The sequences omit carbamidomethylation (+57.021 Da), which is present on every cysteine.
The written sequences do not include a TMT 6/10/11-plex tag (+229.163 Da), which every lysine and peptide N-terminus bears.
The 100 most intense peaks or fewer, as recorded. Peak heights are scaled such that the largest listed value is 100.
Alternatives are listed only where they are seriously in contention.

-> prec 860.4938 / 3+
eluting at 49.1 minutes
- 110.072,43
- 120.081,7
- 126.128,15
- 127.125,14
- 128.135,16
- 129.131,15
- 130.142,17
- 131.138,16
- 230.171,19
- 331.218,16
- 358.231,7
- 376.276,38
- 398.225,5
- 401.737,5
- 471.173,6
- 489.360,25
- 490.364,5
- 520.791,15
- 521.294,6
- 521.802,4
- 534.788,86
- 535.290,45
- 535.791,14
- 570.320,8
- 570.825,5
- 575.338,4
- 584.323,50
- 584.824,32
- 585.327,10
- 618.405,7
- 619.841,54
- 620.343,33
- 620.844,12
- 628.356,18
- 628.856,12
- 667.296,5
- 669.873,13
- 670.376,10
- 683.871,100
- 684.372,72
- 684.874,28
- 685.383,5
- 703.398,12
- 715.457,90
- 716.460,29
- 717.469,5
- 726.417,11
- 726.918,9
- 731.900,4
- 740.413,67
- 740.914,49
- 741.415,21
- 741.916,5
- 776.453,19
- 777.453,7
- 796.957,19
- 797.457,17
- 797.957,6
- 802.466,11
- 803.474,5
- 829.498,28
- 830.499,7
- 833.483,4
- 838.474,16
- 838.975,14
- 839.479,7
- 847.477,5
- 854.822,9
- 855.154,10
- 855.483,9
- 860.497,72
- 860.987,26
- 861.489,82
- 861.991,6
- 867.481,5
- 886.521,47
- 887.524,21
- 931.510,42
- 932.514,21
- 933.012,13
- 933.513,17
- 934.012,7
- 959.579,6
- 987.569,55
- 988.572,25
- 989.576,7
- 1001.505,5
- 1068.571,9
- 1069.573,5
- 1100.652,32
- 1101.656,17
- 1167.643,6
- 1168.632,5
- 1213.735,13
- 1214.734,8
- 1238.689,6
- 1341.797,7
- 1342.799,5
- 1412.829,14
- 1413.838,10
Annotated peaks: imm. H = 110.072, imm. F = 120.081, reporter ion = 126.128, reporter ion = 127.125, reporter ion = 128.135, reporter ion = 129.131, reporter ion = 130.142, reporter ion = 131.138, intact tag = 230.171, b1 = 331.218, y4++ = 358.231, y1 = 376.276, y2 = 489.360, y2 M+1 = 490.364, b7++ = 534.788, b7++ M+1 = 535.290, b7++ M+2 = 535.791, b3 = 575.338, b8++ = 584.323, b8++ M+1 = 584.824, b8++ M+2 = 585.327, y3 = 618.405, b9++ = 619.841, b9++ M+1 = 620.343, b9++ M+2 = 620.844, b10++ = 683.871, b10++ M+1 = 684.372, b10++ M+2 = 684.874, b4 = 703.398, y4 = 715.457, y4 M+1 = 716.460, y4 M+2 = 717.469, b11-NH3++ = 731.900, b11++ = 740.413, b11++ M+1 = 740.914, b11++ M+2 = 741.415, b11++ M+3 = 741.916, b12++ = 796.957, b12++ M+1 = 797.457, b12++ M+2 = 797.957, b5 = 802.466, b5 M+1 = 803.474, y5 = 829.498, y5 M+1 = 830.499, b13-H2O++ = 838.474, b13-H2O++ M+1 = 838.975, b13-H2O++ M+2 = 839.479, b13++ = 847.477, precursor-NH3+++ = 854.822, precursor-NH3+++ M+1 = 855.154, precursor-NH3+++ M+2 = 855.483, precursor+++ = 860.497, b14-NH3++ = 867.481, y6 = 886.521, y6 M+1 = 887.524, b6 = 931.510, b6 M+1 = 932.514, b6 M+2 = 933.513, y7 = 987.569, y7 M+1 = 988.572, y7 M+2 = 989.576, b7 = 1068.571, b7 M+1 = 1069.573, y8 = 1100.652, y8 M+1 = 1101.656, b8 = 1167.643, y9 = 1213.735, y9 M+1 = 1214.734, y10 = 1341.797, y10 M+1 = 1342.799, y11 = 1412.829, y11 M+1 = 1413.838
Sequences that fit:
1) TPFQVEHVAQLLTGNPELK (confidence 99%)
Mods: only the fixed ones | Monoisotopic mass: 2578.4525 Da | Explained intensity: 84% | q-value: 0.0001 | Precursor neutral mass: 2578.460 Da | Residues the ladder does not order: P2-F3

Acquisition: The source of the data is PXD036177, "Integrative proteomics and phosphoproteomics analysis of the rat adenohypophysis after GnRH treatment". The biological source of the sample is Rattus norvegicus. Recorded for this sample: material: adenohypophysis; multiplexed conditions: negative control and GnRH (gonadorelin) treated. The enzyme used for digestion was trypsin. Acquisition details: instrument Q Exactive HF, fragmentation HCD.